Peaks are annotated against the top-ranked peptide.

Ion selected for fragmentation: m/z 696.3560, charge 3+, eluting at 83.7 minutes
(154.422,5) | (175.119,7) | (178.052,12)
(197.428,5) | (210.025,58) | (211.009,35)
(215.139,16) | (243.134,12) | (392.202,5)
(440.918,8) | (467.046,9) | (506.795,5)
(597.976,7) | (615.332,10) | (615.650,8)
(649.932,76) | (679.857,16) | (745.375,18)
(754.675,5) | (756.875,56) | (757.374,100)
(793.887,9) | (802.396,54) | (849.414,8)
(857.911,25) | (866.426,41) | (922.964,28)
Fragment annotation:
175.119 → y1+ +R
615.332 → y10++
679.857 → y11++ +E
745.375 → y12++ +M
802.396 → y13++ +N
866.426 → y14++ +Q
922.964 → y15++ +L
615.650 → y15+++
243.134 → b2+ +EL
757.374 → b12++
793.887 → y13-NH3++
857.911 → y14-NH3++
215.139 → a2+
Best match: ELLQNMEQREEIAKAER
Assignment confidence: near certain
Matched intensity: 54%
Observed mass: 2086.046 Da

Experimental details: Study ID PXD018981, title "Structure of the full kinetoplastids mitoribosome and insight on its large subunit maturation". Organisms in this study: Leishmania tarentolae and Trypanosoma cruzi cruzi. Digestion of the proteins employed trypsin. The experiment used Q Exactive as its mass spectrometer.